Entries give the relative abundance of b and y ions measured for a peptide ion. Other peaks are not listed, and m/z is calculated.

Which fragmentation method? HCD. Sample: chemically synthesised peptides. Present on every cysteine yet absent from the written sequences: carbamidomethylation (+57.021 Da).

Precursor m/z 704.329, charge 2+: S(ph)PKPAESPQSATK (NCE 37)
147.113;5 y1
248.160;8 y2
319.198;3 y3
393.153;2 b3
406.230;6 y4
508.256;12 y10²⁺
572.304;6 y11²⁺
620.830;3 y12²⁺
631.341;20 y6
718.373;12 y7
777.318;3 b7
847.416;8 y8
918.453;9 y9
1015.505;100 y10
1143.600;2 y11

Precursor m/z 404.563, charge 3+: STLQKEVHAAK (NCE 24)
147.113;13 y1
189.087;31 b2
213.627;13 y4²⁺
218.150;7 y2
263.161;19 y5²⁺
289.187;14 y3
327.682;3 y6²⁺
344.187;2 b6²⁺
391.730;16 y7²⁺
426.246;17 y4
430.230;2 b4
455.759;18 y8²⁺
462.251;7 b8²⁺
497.769;3 b9²⁺
512.301;100 y9²⁺
525.314;8 y5
533.288;4 b10²⁺
558.325;2 b5
562.825;22 y10²⁺
654.357;15 y6
687.367;13 b6
782.452;22 y7
786.436;4 b7
910.510;2 y8

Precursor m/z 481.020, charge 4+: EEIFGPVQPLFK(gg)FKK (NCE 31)
147.113;9 y1
259.092;8 b2
275.208;3 y2
341.211;6 y7³⁺
372.177;5 b3
406.245;4 y5²⁺
422.276;7 y3
449.271;8 y10³⁺
462.787;6 y6²⁺
468.278;2 y11³⁺
511.313;100 y7²⁺
519.245;2 b4
575.343;4 y8²⁺
576.266;27 b5
624.877;5 y9²⁺
664.414;8 y4
673.319;5 b6
673.403;3 y10²⁺
701.914;8 y11²⁺
772.388;5 b7
775.448;2 y12²⁺
811.482;25 y5
924.567;10 y6
1021.619;13 y7

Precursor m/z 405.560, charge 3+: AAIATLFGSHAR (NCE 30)
143.081;15 b2
175.119;9 y1
246.156;4 y2
256.166;8 b3
264.138;5 y5²⁺
327.203;2 b4
337.672;29 y6²⁺
383.215;8 y3
394.214;18 y7²⁺
444.738;11 y8²⁺
470.247;10 y4
480.257;12 y9²⁺
527.268;72 y5
674.337;100 y6
787.421;23 y7
888.469;16 y8
959.506;10 y9

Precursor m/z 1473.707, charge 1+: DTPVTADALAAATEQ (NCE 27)
147.076;3 y1
276.119;2 y2
314.135;2 b3
377.167;4 y3
413.203;6 b4
448.204;6 y4
514.251;5 b5
519.241;5 y5
585.288;11 b6
590.278;12 y6
700.315;10 b7
703.362;11 y7
771.352;48 b8
774.399;5 y8
884.436;86 b9
955.473;100 b10
1026.510;88 b11
1061.511;6 y11
1097.547;54 b12
1198.595;14 b13
1257.632;13 y13
1327.638;4 b14

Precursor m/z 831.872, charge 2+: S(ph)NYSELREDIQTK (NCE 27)
147.113;37 y1
248.160;99 y2
376.219;32 y3
445.112;9 b3
489.303;90 y4
604.330;9 y5
609.820;20 y10²⁺
691.352;45 y11²⁺
733.373;17 y6
748.373;100 y12²⁺
889.474;14 y7
1002.558;12 y8
1059.414;13 b8
1131.600;11 y9
1174.441;41 b9
1218.632;30 y10
1287.525;17 b10
1415.584;23 b11

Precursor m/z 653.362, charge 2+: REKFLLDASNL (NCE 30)
132.102;16 y1
246.145;76 y2
286.151;12 b2
333.177;28 y3
394.245;12 b6²⁺
404.214;16 y4
414.246;24 b3
451.758;76 b7²⁺
487.277;52 b8²⁺
519.241;12 y5
530.793;44 b9²⁺
561.314;28 b4
587.814;96 b10²⁺
632.325;8 y6
674.398;60 b5
745.409;8 y7
787.482;96 b6
902.509;100 b7
973.547;64 b8
1060.579;60 b9
1174.621;16 b10

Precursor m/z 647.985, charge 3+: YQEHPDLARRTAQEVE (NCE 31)
148.060;8 y1
247.129;2 y2
292.129;24 b2
421.172;6 b3
558.231;6 b4
586.823;24 y10²⁺
644.336;3 y11²⁺
692.863;64 y12²⁺
761.392;49 y13²⁺
770.310;6 b6
825.913;100 y14²⁺
848.414;8 b14²⁺
889.943;21 y15²⁺

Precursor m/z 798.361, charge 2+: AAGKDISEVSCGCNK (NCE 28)
261.156;17 y2
443.225;33 b5
478.208;17 y4
556.309;42 b6
638.238;17 y5
643.341;8 b7
698.813;17 y12²⁺
725.271;67 y6
727.324;42 y13²⁺
762.843;8 y14²⁺
772.384;17 b8
824.339;25 y7
871.452;25 b9
953.382;25 y8
1040.414;100 y9
1118.515;8 b11
1153.498;33 y10
1268.525;67 y11